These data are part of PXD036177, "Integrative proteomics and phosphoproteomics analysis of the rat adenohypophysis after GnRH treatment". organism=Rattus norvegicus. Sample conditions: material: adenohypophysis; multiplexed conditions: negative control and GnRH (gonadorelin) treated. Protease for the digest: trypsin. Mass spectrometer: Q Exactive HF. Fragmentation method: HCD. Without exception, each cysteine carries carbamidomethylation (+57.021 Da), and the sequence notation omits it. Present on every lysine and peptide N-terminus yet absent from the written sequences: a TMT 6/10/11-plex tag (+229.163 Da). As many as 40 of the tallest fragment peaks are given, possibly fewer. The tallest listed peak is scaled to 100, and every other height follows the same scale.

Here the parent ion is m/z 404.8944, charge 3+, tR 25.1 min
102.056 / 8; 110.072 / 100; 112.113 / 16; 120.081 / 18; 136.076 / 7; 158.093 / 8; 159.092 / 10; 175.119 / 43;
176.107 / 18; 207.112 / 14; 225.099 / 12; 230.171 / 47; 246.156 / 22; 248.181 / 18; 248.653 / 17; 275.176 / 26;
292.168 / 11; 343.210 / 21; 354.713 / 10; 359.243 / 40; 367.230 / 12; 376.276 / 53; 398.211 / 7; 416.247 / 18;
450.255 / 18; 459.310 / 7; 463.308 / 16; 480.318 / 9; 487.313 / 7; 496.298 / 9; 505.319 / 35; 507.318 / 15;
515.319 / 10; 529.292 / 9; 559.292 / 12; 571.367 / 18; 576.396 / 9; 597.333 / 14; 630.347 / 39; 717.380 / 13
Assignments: 175.12 [y1], 246.16 [y2], 359.24 [y3], 496.30 [y4], 248.65 [y4^2], 292.17 [y5^2], 416.25 [b1], 515.32 [b2], 630.35 [b3], 717.38 [b4], 158.09 [y1-17], 225.10 [internal SH], 110.07 [Imm-H], 159.09 [Imm-W], 230.17 [tag ion]
Top hit: WVN(deam)SHLAR, 0.99
Elemental formula: C52[13C]4H86N15[15N]O14; Calculated monoisotopic mass: 1211.6614 Da; Precursor mass error: -0.0 ppm; Backbone bonds with an ion: 7 of 7; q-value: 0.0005; Neutral mass: 1211.661 Da